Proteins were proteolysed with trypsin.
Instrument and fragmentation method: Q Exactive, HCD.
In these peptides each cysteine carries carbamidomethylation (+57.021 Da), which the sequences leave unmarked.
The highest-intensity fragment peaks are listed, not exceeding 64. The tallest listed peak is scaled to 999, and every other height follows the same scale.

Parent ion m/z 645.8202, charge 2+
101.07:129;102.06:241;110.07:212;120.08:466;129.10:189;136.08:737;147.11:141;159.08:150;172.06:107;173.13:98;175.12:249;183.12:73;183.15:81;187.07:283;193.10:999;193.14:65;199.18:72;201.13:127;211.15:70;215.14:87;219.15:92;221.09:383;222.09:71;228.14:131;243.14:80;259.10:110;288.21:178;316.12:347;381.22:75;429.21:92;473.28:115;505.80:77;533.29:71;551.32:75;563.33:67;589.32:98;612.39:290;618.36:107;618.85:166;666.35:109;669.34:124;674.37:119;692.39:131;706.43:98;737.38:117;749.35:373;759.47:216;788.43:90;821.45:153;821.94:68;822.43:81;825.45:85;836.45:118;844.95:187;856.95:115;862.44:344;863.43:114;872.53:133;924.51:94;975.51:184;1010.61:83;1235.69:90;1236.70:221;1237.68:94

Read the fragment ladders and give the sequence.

The precursor appears at m/z 645.8202 with charge 2+; its neutral mass is 1289.626 Da.

We read the y series from the C-terminus, starting from water plus a proton (19.018):
y1 175.12: +156.10 = R
y2 288.21: +113.09 = L/I
y4 589.32: +301.11 = a gap (could be D + W, in either order)
y5 749.35: +160.03 = C(+57.02)
y6 862.44: +113.09 = L/I
y7 975.51: +113.07 = L/I
Last y ion to MH+: 315.12 = a gap (could be E + W, in either order)

b ladder from the N-terminus, baseline proton = 1.007:
b(n) 187.07: +186.06 = a gap (could be W, or A + D, or E + G, in either order)
b(n) 316.12: +129.05 = E
b(n) 429.21: +113.09 = L/I

Putting the steps together: [186.06 Da]ELLC[301.11 Da]LR. This is not a full sequence. Mass does not tell L from I, so L stands for either.

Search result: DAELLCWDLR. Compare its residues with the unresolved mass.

The gap of 186.06 is DA, calculated 186.064.
The gap of 301.11 is WD, calculated 301.106.
Peptide mass: 1289.607 Da (calculated).

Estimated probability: 99%
Matched peaks: 102.06: imm E | 159.08: a2+ | 175.12: y1+ | 187.07: b2+ | 288.21: y2+ | 316.12: b3+ | 429.21: b4+ | 589.32: y4+ | 749.35: y5+ | 862.44: y6+ | 975.51: y7+